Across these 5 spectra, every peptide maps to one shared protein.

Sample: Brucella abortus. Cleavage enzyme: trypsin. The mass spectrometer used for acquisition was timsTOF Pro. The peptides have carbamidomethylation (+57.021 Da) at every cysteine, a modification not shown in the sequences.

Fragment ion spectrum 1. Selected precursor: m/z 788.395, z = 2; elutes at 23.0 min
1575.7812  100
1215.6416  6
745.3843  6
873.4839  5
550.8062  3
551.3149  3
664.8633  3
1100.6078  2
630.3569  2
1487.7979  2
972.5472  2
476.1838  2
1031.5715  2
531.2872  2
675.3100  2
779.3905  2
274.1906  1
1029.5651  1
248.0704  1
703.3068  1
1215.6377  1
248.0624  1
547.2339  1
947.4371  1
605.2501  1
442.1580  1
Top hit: SCIDAGVKDVQEVR (secure)
Interpreted peaks:
274.1906  y(2)
531.2872  y(4)
630.3569  y(5)
745.3843  y(6)
873.4839  y(7)
972.5472  y(8)
1029.5651  y(9)
1100.6078  y(10)
550.8062  y(10)++
1215.6377  y(11)
664.8633  y(12)++
248.0704  b(2)
476.1838  b(4)
703.3068  b(7)
675.3100  a(7)
779.3905  parent-H2O++
1575.7812  parent

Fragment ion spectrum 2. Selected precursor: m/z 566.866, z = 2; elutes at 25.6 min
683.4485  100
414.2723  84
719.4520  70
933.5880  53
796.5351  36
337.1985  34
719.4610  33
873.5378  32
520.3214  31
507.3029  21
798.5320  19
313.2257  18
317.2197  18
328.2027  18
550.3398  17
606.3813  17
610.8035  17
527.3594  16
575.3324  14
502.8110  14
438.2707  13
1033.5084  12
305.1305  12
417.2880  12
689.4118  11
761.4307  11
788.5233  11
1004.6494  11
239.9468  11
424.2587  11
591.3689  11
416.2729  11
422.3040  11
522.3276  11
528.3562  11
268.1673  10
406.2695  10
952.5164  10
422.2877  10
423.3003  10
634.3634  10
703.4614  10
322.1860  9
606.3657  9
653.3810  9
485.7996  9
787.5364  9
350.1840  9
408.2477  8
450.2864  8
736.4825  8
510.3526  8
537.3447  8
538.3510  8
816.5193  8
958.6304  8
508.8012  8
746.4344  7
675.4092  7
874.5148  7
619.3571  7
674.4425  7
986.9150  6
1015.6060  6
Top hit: KAHLGVIPGLK (secure)
Interpreted peaks:
317.2197  y(3)
414.2723  y(4)
527.3594  y(5)
683.4485  y(7)
796.5351  y(8)
933.5880  y(9)
502.8110  y(10)++
337.1985  b(3)
450.2864  b(4)
507.3029  b(5)
606.3657  b(6)
719.4520  b(7)
816.5193  b(8)
873.5378  b(9)
422.2877  a(4)
268.1673  internal IPG
322.1860  internal AHL

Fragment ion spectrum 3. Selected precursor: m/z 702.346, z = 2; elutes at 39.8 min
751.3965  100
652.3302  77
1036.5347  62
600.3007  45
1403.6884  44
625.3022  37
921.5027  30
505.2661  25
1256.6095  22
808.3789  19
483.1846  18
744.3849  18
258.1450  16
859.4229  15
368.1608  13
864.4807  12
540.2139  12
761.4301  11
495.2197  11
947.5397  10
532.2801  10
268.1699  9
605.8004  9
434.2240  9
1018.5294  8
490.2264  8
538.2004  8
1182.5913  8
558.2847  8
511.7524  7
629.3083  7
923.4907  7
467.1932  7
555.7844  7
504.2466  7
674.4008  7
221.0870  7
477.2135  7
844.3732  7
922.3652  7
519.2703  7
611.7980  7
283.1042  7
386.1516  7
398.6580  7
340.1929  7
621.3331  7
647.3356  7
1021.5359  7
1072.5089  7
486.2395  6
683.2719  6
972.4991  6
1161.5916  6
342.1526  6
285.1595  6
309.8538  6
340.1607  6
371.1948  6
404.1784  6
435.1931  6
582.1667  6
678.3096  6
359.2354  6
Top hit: FGYDGIVFATDAK (secure)
Interpreted peaks:
434.2240  y(4)
505.2661  y(5)
652.3302  y(6)
751.3965  y(7)
864.4807  y(8)
921.5027  y(9)
1036.5347  y(10)
600.3007  y(11)++
1256.6095  y(12)
368.1608  b(3)
483.1846  b(4)
540.2139  b(5)
1018.5294  y(10)-H2O
340.1607  a(3)
1403.6884  parent

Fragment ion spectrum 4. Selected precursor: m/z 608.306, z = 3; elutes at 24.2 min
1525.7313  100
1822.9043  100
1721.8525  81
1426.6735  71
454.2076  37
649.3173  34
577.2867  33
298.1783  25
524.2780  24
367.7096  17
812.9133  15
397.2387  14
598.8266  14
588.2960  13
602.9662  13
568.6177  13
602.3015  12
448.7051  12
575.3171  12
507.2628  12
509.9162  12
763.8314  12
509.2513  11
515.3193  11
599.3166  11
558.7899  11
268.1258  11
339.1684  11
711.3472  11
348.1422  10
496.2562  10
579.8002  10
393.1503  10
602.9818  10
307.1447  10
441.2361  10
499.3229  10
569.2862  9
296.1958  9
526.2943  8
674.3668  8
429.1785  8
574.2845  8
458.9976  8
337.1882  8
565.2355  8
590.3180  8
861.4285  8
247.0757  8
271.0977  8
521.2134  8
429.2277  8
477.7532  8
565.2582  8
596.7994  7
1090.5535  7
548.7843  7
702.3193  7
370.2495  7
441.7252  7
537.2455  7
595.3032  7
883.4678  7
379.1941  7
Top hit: TPVVESGGSGAGIKEFCK (secure)
Interpreted peaks:
307.1447  y(2)
454.2076  y(3)
711.3472  y(5)
441.2361  y(7)++
548.7843  y(10)++
577.2867  y(11)++
649.3173  y(13)++
1426.6735  y(14)
1525.7313  y(15)
509.2513  y(15)+++
812.9133  y(16)++
1721.8525  y(17)
861.4285  y(17)++
298.1783  b(3)
397.2387  b(4)
526.2943  b(5)
565.2355  y(4)-H2O
496.2562  y(9)-H2O++
596.7994  y(12)-H2O++
595.3032  b(6)-H2O
602.3015  parent-H2O+++
1822.9043  parent
296.1958  internal PVV
370.2495  internal AGIK

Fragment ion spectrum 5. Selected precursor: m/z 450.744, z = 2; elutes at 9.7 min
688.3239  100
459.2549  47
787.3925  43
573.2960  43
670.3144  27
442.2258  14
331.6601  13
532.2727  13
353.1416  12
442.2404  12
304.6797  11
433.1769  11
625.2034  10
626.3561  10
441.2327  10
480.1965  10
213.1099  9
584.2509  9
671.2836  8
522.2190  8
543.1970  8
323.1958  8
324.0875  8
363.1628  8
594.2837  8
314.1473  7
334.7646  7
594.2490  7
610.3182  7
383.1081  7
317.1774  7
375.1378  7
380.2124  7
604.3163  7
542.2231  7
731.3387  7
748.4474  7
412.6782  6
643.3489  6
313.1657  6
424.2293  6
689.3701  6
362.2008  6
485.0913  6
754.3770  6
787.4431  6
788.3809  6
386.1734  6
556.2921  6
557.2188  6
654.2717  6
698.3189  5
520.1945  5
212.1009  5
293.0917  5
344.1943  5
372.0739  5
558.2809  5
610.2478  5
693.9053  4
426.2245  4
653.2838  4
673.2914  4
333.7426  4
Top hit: LVDNPNTK (secure)
Interpreted peaks:
362.2008  y(3)
459.2549  y(4)
573.2960  y(5)
688.3239  y(6)
787.3925  y(7)
442.2258  b(4)
754.3770  b(7)
344.1943  y(3)-H2O
670.3144  y(6)-H2O
212.1009  internal NP

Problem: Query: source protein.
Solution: Phosphate ABC transporter, phosphate-binding protein (BruAb1_2113, Q57AC5).

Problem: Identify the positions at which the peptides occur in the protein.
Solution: TPVVESGGSGAGIKEFCK (56-73), SCIDAGVKDVQEVR (96-109), FGYDGIVFATDAK (110-122), LVDNPNTK (147-154), KAHLGVIPGLK (291-301).

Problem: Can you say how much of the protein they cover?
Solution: The protein has 348 residues and they cover 64 of them (18%).